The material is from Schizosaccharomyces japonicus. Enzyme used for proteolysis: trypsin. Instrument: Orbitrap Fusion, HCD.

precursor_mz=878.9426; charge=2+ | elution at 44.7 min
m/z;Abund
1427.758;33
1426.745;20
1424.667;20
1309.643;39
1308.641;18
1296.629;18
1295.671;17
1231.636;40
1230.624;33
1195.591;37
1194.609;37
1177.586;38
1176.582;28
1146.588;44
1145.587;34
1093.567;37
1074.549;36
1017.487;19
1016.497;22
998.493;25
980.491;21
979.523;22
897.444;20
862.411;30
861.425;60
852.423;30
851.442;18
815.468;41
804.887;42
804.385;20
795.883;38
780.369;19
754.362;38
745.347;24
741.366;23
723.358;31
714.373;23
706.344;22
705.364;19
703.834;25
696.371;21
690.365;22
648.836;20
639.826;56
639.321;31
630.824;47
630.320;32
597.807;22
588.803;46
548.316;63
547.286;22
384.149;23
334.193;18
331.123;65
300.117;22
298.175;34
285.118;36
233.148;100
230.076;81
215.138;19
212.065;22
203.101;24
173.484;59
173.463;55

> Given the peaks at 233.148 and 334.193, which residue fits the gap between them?
The spacing of 101.045 matches threonine (T), whose residue mass is 101.048.

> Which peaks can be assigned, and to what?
[(233.148, "y2 +TI"), (334.193, "y3 +T"), (1016.497, "y9"), (1230.624, "y11 +TL"), (1426.745, "y13 +PV"), (230.076, "b2 +DN"), (331.123, "b3 +T"), (741.366, "b7"), (1074.549, "b10 +HPV"), (1145.587, "b11 +A"), (1308.641, "b12 +Y"), (215.138, "y2-H2O"), (861.425, "y8-H2O"), (998.493, "y9-H2O"), (212.065, "b2-H2O"), (723.358, "b7-H2O"), (703.834, "b13-NH3++"), (804.385, "b15-H2O++"), (298.175, "int(TPV)"), (548.316, "int(PVTLH)"), (1146.588, "b11 iso1"), (1231.636, "y11 iso1"), (1427.758, "y13 iso1")]

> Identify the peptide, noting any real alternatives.
DNTPVTLHPVAYDTTI - 0.99

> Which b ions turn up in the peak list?
b2, b3, b7, b10, b11 and b12.

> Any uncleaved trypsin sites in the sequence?
The peptide contains none.